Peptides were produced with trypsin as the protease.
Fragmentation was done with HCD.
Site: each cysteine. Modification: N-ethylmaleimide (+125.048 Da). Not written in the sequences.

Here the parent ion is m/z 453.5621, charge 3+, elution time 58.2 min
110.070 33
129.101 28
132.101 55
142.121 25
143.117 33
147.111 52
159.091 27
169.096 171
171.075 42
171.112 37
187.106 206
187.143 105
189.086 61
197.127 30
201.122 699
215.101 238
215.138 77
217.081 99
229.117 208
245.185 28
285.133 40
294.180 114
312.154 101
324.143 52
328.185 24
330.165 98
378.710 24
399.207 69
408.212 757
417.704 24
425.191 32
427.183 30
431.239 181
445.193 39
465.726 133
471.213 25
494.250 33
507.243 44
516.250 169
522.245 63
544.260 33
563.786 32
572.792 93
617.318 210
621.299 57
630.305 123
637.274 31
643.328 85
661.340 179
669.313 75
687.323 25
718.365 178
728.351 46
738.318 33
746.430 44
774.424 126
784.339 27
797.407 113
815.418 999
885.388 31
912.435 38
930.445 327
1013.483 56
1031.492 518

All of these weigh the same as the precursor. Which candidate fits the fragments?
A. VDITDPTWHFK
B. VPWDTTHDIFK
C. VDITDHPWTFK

Answer A: VDITDPTWHFK.

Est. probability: 99%
Peaks accounted for: Imm-H = 110.070; y1-H2O = 129.101; y1 = 147.111; Imm-W = 159.091; a2 = 187.106; IT-CO internal = 187.143; TD-CO internal = 189.086; IT-H2O internal = 197.127; DI-CO internal = 201.122; b2 = 215.101; IT internal = 215.138; TD internal = 217.081; DI internal = 229.117; HF internal = 285.133; y2 = 294.180; DIT-H2O internal = 312.154; WH internal = 324.143; b3 = 328.185; DIT internal = 330.165; y6-H2O++ = 399.207; y6++ = 408.212; TWH internal = 425.191; y3 = 431.239; DITD internal = 445.193; y7++ = 465.726; WHF internal = 471.213; y8-H2O++ = 507.243; y8++ = 516.250; PTWH internal = 522.245; b5 = 544.260; y9-H2O++ = 563.786; y9++ = 572.792; y4 = 617.318; y10-H2O++ = 621.299; y10++ = 630.305; PTWHF internal = 669.313; y5 = 718.365; y6-H2O = 797.407; y6 = 815.418; y7-H2O = 912.435; y7 = 930.445; y8-H2O = 1013.483; y8 = 1031.492